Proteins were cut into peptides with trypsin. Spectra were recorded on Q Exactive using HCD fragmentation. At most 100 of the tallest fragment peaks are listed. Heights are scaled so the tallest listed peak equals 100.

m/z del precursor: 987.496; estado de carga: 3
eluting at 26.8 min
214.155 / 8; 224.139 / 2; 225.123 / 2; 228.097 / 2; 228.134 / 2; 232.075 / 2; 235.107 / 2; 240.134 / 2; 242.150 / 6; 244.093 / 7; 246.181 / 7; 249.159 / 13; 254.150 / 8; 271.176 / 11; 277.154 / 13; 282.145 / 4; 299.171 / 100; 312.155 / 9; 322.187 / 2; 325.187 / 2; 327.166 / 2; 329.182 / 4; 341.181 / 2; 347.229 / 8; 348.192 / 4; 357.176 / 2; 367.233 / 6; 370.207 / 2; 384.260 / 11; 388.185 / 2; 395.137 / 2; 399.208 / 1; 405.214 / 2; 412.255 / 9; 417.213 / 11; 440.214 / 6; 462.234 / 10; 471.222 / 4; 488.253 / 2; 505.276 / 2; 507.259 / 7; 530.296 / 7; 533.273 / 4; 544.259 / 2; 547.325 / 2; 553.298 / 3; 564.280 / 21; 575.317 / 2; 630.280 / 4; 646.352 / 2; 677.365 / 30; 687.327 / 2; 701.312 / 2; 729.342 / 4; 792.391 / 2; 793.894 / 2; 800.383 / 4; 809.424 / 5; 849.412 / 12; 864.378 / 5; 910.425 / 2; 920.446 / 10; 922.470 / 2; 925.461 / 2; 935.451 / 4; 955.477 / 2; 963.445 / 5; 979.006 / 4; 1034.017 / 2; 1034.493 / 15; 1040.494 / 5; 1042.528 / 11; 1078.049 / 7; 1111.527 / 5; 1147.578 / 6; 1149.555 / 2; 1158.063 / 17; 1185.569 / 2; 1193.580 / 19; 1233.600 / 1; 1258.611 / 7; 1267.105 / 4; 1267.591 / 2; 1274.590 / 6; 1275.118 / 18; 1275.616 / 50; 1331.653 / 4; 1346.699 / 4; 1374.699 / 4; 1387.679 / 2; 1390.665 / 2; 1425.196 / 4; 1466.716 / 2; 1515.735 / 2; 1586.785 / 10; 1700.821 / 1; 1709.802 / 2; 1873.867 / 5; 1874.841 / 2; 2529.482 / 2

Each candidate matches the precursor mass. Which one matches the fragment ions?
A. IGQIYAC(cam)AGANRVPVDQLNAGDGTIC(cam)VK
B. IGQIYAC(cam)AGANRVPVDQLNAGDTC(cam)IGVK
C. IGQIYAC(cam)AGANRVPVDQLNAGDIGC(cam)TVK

C

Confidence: confident
Explained peaks:
  246.181 y(2)
  347.229 y(3)
  507.259 y(4)
  564.280 y(5)
  677.365 y(6)
  792.391 y(7)
  849.412 y(8)
  920.446 y(9)
  1034.493 y(10)
  1147.578 y(11)
  1390.665 y(13)
  1586.785 y(15)
  793.894 y(15)(2+)
  1042.528 y(20)(2+)
  1078.049 y(21)(2+)
  1158.063 y(22)(2+)
  1193.580 y(23)(2+)
  1275.118 y(24)(2+)
  1331.653 y(25)(2+)
  299.171 b(3)
  412.255 b(4)
  575.317 b(5)
  646.352 b(6)
  1275.616 b(12)
  1374.699 b(13)
  388.185 y(7)-NH3(2+)
  687.327 y(13)-NH3(2+)
  1034.017 y(20)-NH3(2+)
  1149.555 y(22)-NH3(2+)
  282.145 b(3)-NH3
  955.477 b(18)-NH3(2+)
  271.176 a(3)
  384.260 a(4)
  547.325 a(5)
  1346.699 a(13)
  214.155 QI-CO internal
  228.134 LN internal
  232.075 AC(cam) internal
  235.107 YA internal
  242.150 QI internal
  244.093 DQ internal
  249.159 IY-CO internal
  277.154 IY internal
  312.155 PVD internal
  348.192 IYA internal
  357.176 DQL internal
  395.137 YAC(cam) internal
  399.208 GANR internal
  405.214 QIY internal
  440.214 PVDQ internal
  462.234 GQIY internal
  471.222 DQLN internal
  553.298 PVDQL internal